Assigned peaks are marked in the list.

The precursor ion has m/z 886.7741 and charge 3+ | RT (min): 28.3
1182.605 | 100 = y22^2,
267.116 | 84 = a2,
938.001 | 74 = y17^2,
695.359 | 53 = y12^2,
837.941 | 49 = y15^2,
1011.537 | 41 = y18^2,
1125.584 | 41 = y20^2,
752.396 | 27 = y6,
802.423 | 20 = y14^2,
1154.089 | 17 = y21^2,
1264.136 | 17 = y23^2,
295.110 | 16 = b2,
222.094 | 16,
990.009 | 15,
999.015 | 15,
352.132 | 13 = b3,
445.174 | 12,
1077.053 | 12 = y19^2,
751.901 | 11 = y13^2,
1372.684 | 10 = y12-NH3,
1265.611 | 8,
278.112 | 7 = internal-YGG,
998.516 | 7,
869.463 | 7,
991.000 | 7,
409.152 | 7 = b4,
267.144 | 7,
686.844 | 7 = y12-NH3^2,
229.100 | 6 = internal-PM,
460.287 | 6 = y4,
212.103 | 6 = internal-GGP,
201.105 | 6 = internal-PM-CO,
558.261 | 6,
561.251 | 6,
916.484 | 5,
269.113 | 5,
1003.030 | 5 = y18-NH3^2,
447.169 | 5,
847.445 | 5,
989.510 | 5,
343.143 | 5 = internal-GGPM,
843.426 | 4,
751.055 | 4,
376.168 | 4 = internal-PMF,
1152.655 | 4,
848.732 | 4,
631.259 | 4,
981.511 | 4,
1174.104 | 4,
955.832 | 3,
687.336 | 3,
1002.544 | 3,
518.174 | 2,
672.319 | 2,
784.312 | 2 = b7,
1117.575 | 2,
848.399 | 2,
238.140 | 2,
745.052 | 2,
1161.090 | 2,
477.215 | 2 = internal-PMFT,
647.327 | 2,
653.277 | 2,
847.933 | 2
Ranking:
#1 MYGGPMFTVATLPPTRADYETALR 99%
Chemical formula: C119H184N30O35S2 | Backbone bonds with an ion: 13 of 23 | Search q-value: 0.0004 | Neutral mass: 2657.300 Da | Order not shown by the fragments: T8-V9, P13-D18, Y19-E20, T21-R24

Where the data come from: Taxonomy: Caulobacter vibrioides NA1000. The study examines three hipBA toxin-antitoxin modules in Caulobacter crescentus and their role in antibiotic persistence and phosphorylation of aminoacyl-tRNA synthetases. These runs are an initial phosphoproteome of unstressed wild-type NA1000 in exponential growth, analysed as strong cation exchange fractions enriched for phosphopeptides. The sample: strain: NA1000; material: cells; genotype: wild type; time: exponential phase; medium: PYE; extract: SCX fraction, IMAC phosphopeptide enrichment. Proteolysis was carried out with trypsin. MS instrument: Q Exactive | fragmentation: HCD.